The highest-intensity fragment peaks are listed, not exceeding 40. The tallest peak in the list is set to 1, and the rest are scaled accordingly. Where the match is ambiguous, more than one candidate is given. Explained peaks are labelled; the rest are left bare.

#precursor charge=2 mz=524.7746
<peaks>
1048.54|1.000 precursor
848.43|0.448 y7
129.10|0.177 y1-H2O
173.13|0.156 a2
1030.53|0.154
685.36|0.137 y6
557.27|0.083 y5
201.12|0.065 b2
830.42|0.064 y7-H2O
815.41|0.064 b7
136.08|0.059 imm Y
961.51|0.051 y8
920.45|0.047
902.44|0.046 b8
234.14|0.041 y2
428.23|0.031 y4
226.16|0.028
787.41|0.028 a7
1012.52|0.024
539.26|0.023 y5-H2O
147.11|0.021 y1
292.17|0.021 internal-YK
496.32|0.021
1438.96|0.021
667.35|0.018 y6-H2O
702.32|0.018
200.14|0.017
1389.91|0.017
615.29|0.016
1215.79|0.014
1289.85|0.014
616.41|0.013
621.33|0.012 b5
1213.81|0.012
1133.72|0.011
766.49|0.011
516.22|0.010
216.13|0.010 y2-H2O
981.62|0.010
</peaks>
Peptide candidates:
1. SLYKEGHSK [0.99]
Mods: none
Bond coverage: 7 of 8
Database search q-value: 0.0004
Precursor neutral mass: 1047.535 Da

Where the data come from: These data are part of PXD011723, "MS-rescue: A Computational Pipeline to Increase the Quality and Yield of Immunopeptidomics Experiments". organism=Homo sapiens. Detergent lysis, W6/32 anti-HLA class I immunoprecipitation, acid elution, reversed-phase prefractionation pooled into two fractions (odd/even), nano-UPLC-MS/MS on Orbitrap Fusion Lumos, unspecific cleavage, label-free. Sample details: strain: Jurkat; material: cells; health: T-cell acute lymphoblastic leukemia; treatment: lysis with Triton X-100; dose: 0.113% (w/v); detergent concentration: high relative to critical micelle concentration; extract: HLA class I immunoprecipitation (W6/32); fraction: pooled odd fractions. Protease treatment was omitted before the peptides were measured. Tandem mass spectra were obtained on Orbitrap Fusion Lumos.